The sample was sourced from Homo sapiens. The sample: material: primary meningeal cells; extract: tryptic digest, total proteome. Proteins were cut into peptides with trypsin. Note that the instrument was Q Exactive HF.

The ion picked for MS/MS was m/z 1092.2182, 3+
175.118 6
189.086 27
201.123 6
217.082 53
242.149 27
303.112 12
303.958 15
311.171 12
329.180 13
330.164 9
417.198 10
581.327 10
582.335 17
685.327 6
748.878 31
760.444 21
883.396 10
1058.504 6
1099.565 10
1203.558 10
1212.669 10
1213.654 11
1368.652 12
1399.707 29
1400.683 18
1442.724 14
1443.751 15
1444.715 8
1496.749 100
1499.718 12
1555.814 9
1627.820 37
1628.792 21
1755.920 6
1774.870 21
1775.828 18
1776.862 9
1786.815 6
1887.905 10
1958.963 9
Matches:
  SELSGNMEELILALFMPPTYYDAWSLRK | 90%
Molecular formula: C150H228N34O44S2 | Monoisotopic mass: 3273.6090 Da | Precursor error: +7.3 ppm | Intensity explained: 49% | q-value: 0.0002 | Residues the ladder does not order: S1-E2, G5-I11, A13-L14, F15-M16, P18-D22, A23-K28
Identified fragments: 1496.749 is y12; 217.082 is b2; 748.878 is y12^2+; 1399.707 is y11; 189.086 is a2; 760.444 is y6; 1774.870 is y14; 303.112 is GNM internal; 1203.558 is b11; 417.198 is b4; 330.164 is b3; 1958.963 is y16; 201.123 is LS internal